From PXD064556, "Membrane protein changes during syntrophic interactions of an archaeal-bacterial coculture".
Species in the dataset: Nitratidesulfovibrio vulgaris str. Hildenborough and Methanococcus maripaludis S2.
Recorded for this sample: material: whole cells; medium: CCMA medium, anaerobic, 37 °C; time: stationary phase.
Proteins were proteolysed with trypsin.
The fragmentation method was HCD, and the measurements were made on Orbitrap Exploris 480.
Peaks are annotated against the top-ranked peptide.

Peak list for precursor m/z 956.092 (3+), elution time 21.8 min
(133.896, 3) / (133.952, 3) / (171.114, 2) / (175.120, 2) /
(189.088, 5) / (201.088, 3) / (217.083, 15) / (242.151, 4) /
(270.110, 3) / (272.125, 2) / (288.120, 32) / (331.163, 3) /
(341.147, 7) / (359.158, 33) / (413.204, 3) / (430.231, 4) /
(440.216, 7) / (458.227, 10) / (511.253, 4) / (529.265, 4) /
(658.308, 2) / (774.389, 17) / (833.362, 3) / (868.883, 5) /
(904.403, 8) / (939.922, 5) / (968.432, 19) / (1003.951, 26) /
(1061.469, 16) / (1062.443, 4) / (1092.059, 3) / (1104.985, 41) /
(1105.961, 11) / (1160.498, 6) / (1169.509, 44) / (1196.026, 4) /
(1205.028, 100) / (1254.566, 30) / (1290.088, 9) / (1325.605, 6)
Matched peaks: int AV (171.114); y1 (175.120); a2 (189.088); int EA (201.088); b2 (217.083); int AAV (242.151); b3-H2O (270.110); int EAA (272.125); b3 (288.120); a4 (331.163); b4-H2O (341.147); b4 (359.158); a5 (430.231); b5-H2O (440.216); b5 (458.227); b6-H2O (511.253); b6 (529.265); b7 (658.308); y6 (774.389); y14 2+ (833.362); y15 2+ (868.883); y16 2+ (904.403); y17 2+ (939.922); y18 2+ (968.432); y19 2+ (1003.951); y20 2+ (1061.469); y21 2+ (1104.985); y22-H2O 2+ (1160.498); y22 2+ (1169.509); y23-H2O 2+ (1196.026); y23 2+ (1205.028); y24 2+ (1254.566); y26 2+ (1325.605)
Leading candidate: SEAAVAESDAGAAATEQSEAMDGEQRER 99%
Share of listed intensity explained: 93% | Bond coverage: 15 of 27 | From protein: RNA-binding protein KhpB (khpB, Q72D52) | Organism: Nitratidesulfovibrio vulgaris | Order not shown by the fragments: S1-E2, T15-D22, G23-E27